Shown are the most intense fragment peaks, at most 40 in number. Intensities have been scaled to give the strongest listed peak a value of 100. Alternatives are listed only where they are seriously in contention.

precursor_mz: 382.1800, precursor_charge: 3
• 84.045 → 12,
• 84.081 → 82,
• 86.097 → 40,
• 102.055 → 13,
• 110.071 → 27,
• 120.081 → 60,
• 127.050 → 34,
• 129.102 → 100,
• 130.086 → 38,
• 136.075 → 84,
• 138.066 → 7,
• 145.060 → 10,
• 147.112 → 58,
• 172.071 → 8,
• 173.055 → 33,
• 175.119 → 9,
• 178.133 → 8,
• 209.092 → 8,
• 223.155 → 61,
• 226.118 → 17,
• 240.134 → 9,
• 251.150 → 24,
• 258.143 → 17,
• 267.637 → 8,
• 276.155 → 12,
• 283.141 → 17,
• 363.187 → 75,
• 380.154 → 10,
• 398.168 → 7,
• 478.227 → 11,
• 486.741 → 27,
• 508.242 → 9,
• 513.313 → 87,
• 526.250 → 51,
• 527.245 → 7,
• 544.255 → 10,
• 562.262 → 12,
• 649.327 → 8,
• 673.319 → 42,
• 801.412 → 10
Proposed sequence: GN[Deamidated]GNKFYSEK
Reliability: confident, 98%
Mods: deamidation on N2
Molecular formula: C50H73N13O18
Precursor mass error: -1.3 ppm
Matched intensity: 66%
Bonds covered: 8 of 9
Neutral mass: 1143.518 Da
Order taken from the database: G3-N4
Peak identities: 129.10 (y1-H2O), 136.08 (imm Y), 84.08 (imm K-NH3), 363.19 (y3), 120.08 (imm F), 147.11 (y1), 526.25 (y4), 673.32 (y5), 130.09 (y1-NH3), 173.06 (b2), 486.74 (y8^2), 258.14 (y2-H2O), 102.06 (imm E), 276.16 (y2), 84.05 (imm E-H2O), 478.23 (y8-NH3^2), 544.26 (y9^2), 801.41 (y6), 145.06 (a2), 508.24 (y4-H2O), 172.07 (int(GN)), 398.17 (int(FYS))

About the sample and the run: Proteins were subjected to digestion with trypsin. Mass spectrometer: Q Exactive Plus.